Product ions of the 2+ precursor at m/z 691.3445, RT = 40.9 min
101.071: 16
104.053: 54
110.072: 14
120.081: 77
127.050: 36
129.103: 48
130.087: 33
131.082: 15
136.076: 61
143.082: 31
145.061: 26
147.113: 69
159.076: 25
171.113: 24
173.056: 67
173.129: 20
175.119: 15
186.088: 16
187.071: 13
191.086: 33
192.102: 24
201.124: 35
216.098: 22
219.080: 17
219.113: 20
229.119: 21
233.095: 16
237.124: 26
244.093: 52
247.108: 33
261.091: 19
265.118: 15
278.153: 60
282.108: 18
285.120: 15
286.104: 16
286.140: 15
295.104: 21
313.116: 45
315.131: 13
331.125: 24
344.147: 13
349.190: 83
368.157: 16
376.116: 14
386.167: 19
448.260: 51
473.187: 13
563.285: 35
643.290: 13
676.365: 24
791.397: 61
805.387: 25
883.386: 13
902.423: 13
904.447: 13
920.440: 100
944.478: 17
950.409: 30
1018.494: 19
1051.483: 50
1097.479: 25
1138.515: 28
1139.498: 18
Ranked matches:
1) YTVNVNGQEVMK | 0.98
Calculated mass: 1380.6708 Da | Mass error: +2.7 ppm | Residues whose order the peaks leave open: Y1-T2, N6-V10
Interpreted peaks:
147.113: y1
278.153: y2
805.387: y7
904.447: y8
1018.494: y9
265.118: b2
129.103: y1-18
130.087: y1-17
247.108: b2-18
237.124: a2
315.131: GQE internal
101.071: imm Q
104.053: imm M
136.076: imm Y

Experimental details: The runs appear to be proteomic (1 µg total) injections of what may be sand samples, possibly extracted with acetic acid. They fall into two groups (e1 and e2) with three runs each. Digestion: trypsin. MS/MS fragmentation: HCD.